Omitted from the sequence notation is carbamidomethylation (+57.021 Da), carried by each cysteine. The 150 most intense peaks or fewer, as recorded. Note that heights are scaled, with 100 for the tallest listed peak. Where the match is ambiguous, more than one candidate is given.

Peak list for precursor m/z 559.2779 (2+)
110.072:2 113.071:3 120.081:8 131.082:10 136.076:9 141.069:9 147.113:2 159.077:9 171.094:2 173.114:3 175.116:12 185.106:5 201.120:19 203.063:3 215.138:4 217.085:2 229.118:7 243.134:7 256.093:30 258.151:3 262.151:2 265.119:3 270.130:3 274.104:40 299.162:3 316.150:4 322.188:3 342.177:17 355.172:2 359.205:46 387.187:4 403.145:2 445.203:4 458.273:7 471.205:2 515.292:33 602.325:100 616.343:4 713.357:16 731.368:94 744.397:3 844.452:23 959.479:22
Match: ASS[Formyl]LESGVPSR
Confidence: 90%
Alternatives: -
Modified residues: formylation on S3
Theoretical neutral mass: 1116.5411 Da
Intensity explained: 84%
Bonds covered: 9 of 10
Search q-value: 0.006
Neutral mass: 1116.541 Da
Order taken from the database: A1-S2
Ions assigned:
  175.116 y1
  262.151 y2
  359.205 y3
  458.273 y4
  515.292 y5
  258.151 y5(2+)
  602.325 y6
  731.368 y7
  844.452 y8
  959.479 y9
  159.077 b2
  274.104 b3
  387.187 b4
  342.177 y3-NH3
  713.357 y7-H2O
  256.093 b3-H2O
  131.082 a2
  215.138 LE-CO internal
  229.118 S[Formyl]L internal
  243.134 LE internal
  316.150 SS[Formyl]L internal

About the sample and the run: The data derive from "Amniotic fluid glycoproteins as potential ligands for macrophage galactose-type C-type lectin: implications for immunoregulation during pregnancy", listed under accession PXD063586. The sample is from Homo sapiens. Recorded for this sample: material: amniotic fluid. The proteins had been digested by trypsin. The mass spectrometer used for acquisition was Orbitrap Exploris 480.